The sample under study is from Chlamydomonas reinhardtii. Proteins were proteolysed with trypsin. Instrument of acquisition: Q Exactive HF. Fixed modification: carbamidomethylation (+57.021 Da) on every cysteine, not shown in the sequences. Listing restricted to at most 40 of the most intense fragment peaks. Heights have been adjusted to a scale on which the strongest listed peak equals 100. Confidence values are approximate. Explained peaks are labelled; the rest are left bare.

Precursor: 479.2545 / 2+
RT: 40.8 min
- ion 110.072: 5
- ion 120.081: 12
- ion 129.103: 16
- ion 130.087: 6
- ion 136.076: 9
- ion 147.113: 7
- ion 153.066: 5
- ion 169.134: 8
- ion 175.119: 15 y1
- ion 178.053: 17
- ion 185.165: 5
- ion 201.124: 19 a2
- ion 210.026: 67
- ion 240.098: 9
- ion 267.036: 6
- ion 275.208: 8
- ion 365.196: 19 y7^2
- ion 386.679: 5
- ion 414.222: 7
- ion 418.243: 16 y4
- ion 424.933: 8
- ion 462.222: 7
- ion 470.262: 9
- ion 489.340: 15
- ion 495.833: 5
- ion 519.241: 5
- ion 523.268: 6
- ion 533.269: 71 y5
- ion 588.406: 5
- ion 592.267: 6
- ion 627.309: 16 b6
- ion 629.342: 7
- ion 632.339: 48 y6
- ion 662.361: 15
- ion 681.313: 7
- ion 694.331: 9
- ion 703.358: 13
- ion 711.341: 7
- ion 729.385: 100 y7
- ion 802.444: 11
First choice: DLPVDSGVR (confidence 99%)
Mods: none
Molecular formula: C40H68N12O15
Theoretical neutral mass: 956.4927 Da
Backbone bonds with an ion: 6 of 8
Neutral mass: 956.494 Da
Order not fixed by the main ion series: D1-L2, G7-V8